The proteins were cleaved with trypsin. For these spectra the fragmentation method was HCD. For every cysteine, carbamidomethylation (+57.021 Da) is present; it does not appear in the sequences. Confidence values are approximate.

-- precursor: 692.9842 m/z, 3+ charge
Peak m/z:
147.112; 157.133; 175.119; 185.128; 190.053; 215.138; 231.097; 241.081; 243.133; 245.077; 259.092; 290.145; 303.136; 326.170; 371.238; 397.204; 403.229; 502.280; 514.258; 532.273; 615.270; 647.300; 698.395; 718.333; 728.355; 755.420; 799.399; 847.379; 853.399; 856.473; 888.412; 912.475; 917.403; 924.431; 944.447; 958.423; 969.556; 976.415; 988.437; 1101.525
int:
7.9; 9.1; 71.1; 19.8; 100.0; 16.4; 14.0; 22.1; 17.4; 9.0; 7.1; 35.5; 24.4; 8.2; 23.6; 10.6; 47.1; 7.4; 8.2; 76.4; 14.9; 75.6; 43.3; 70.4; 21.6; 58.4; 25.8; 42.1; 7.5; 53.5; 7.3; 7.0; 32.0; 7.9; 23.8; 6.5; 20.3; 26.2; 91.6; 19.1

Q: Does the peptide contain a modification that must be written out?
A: Yes, list acetylation on the N-terminus and oxidation on M1.

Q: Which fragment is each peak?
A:
mz,ion
175.12,y1 +R
290.15,y2 +D
403.23,y3 +L
532.27,y4 +E
647.30,y5 +D
718.33,y6 +A
847.38,y7 +E
976.42,y8 +E
944.45,y16++
190.05,b1 +(ac)-M(ox)
303.14,b2 +L
917.40,b7
988.44,b8 +A
1101.53,b9 +L
514.26,y4-H2O
853.40,b7-CH4SO
157.13,internal LA-CO
185.13,internal LA
215.14,internal LE-CO
231.10,internal EE-CO
241.08,internal EE-H2O
243.13,internal LE
245.08,internal DE
259.09,internal EE

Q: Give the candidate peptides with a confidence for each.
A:
1. (ac)-M(ox)LAEREEALEEADELDR | secure

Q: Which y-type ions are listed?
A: y1, y2, y3, y4, y5, y6, y7, y8 and y16.